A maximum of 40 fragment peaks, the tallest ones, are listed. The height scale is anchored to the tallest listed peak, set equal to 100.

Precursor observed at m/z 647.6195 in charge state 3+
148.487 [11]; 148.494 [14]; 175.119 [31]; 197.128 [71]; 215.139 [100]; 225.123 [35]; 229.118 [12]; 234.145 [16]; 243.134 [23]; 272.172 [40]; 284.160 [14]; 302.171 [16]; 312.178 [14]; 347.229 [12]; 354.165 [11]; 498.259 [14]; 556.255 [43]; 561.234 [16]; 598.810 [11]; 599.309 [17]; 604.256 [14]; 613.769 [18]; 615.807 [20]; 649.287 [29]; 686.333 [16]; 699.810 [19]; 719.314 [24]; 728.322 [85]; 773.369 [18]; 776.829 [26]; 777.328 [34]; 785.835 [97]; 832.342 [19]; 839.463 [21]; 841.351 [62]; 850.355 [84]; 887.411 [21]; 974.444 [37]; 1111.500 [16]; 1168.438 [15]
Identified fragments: 175.12 y1, 215.14 a2, 225.12 b2-H2O, 243.13 b2, 312.18 y2, 354.17 b3-H2O, 498.26 y3, 556.26 y9²⁺, 599.31 y4, 613.77 y10²⁺, 649.29 y11²⁺, 686.33 y5, 699.81 y12²⁺, 719.31 y13-H2O²⁺, 728.32 y13²⁺, 773.37 y6, 776.83 y14-NH3²⁺, 777.33 y14-NH3²⁺ isotope, 841.35 y15-NH3²⁺, 887.41 y7, 974.44 y8, 1111.50 y9
ID: ELENGTADHSNSSTWHR
Reliability: 0.99
Other contenders: none close
Molecular formula: C79H117N27O31; Calculated monoisotopic mass: 1939.8409 Da; Precursor error: -2.2 ppm; Bonds covered: 14 of 16; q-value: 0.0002; Protein: Inactive tyrosine-protein kinase PRAG1 (Prag1, Q571I4); Position in protein: 632-648; Order taken from the database: E1-L2, E3-N4

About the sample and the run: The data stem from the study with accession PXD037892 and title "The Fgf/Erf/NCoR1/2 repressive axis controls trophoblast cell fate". The material is from Mus musculus. Sample details: strain: TSGFP trophoblast stem cell line; material: trophoblast stem cells; genotype: Tbl1x-3xFlag overexpression; treatment: PD0325901; dose: 3 µM; extract: anti-FLAG co-immunoprecipitation of nuclear extract, on-bead digest; method: Orbitrap Fusion Lumos. Digestion enzyme: trypsin. Fragmentation by HCD.